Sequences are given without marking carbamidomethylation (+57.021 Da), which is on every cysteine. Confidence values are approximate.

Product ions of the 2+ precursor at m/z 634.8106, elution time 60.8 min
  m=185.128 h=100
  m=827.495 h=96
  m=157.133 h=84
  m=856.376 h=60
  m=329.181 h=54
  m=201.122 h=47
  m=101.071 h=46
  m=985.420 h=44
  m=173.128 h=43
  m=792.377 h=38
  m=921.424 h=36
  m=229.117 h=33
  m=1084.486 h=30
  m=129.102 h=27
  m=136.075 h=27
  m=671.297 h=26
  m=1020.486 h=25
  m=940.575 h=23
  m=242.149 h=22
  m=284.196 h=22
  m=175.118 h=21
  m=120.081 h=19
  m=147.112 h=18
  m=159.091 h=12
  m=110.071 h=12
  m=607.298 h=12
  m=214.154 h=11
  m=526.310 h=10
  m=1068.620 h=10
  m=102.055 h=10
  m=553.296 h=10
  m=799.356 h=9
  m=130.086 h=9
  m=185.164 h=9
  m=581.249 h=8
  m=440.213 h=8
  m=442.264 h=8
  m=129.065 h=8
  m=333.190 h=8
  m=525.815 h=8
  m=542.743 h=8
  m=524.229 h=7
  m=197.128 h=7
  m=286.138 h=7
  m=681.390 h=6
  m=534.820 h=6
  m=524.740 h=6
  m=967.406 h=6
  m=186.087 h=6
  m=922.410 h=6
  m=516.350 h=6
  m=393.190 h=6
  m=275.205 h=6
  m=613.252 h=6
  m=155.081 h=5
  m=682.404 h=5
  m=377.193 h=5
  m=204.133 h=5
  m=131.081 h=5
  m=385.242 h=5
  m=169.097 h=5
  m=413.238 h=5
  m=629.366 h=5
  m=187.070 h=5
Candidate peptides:
1) AIVEGQFMAM[Oxidation]R (prob. 60%)
2) AIVEGQFM[Oxidation]AMR (prob. 40%)
Localization is not certain.
From protein: Xylulose kinase (AXG93_3545s1070, A0A176VX18) | Protein positions: 418-428 | Taxon: Marchantia polymorpha | Neutral mass: 1267.607 Da
Fragment matches (first sequence):
  101.07 Imm-Q
  102.06 Imm-E
  120.08 Imm-F
  157.13 a2+
  175.12 y1+
  185.13 b2+
  284.20 b3+
  286.14 internal VEG
  385.24 a4+
  393.19 y3+
  413.24 b4+
  524.23 y4+
  542.74 y9++
  607.30 y5-CH4SO+
  671.30 y5+
  792.38 y7-CH4SO+
  799.36 y6+
  856.38 y7+
  921.42 y8-CH4SO+
  967.41 y8-H2O+
  985.42 y8+
  1020.49 y9-CH4SO+
  1084.49 y9+

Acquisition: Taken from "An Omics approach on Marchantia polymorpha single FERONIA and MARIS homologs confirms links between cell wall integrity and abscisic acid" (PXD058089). The biological source of the sample is Marchantia polymorpha. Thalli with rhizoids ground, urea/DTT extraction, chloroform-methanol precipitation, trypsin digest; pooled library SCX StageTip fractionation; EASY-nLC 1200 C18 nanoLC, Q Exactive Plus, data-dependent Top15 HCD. Conditions of this sample: run type: fraction series; material: thallus with rhizoids; pooled conditions: Tak-1, Tak-2, Mpfer-1, Mpmri-1; extract: strong cation exchange fractionation; fraction: SCX fraction 8. The protease used was trypsin. Fragmentation: HCD; instrument: Q Exactive Plus.